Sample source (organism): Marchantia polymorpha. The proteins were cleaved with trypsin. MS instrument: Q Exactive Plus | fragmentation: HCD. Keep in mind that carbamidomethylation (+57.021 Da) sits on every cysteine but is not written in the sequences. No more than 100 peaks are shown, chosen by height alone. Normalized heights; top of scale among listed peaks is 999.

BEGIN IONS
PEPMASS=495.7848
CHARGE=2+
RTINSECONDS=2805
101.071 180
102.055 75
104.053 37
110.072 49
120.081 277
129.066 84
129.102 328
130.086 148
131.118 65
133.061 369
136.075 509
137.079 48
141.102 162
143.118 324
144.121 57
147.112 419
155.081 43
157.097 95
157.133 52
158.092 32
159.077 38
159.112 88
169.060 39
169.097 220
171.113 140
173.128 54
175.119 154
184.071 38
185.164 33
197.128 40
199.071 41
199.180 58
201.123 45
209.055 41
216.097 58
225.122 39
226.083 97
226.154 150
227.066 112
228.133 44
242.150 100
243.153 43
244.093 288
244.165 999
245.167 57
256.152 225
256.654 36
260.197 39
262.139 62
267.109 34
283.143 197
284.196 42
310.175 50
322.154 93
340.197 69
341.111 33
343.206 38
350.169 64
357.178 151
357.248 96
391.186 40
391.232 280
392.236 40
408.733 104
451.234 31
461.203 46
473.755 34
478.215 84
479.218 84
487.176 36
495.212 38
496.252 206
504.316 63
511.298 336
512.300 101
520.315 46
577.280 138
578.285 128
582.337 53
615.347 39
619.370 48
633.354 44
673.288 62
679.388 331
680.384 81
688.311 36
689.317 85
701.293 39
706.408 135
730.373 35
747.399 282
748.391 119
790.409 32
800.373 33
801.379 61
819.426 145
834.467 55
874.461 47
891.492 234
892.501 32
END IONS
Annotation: 147.112 y1 +K | 244.165 y2 +P | 357.248 y3 +L | 520.315 y4 +Y | 706.408 y6 +SV | 834.467 y7 +Q | 891.492 y8 +G | 157.097 b2 +VG | 747.399 b7 | 130.086 y1-NH3 | 226.154 y2-H2O | 408.733 y7-H2O²⁺ | 874.461 y8-NH3 | 730.373 b7-NH3 | 129.102 a2 | 350.169 SVY internal | 101.071 imm Q | 136.075 imm Y | 137.079 imm Y 13C | 245.167 y2 13C | 892.501 y8 13C
Peptide call: VGQSVYLPK
Chance of being right: 99%
Molecular formula: C46H75N11O13; Error: +0.5 ppm; Intensity explained: 35%; Cleavages seen: 7 of 8; Organism: Marchantia polymorpha; Stretches of unproven order: S4-V5
Likely co-fragmented peptide: YFPAPAPAR [z=2] - 175.119 y1 | 343.206 y3 | 511.298 y5 | 582.337 y6 | 679.388 y7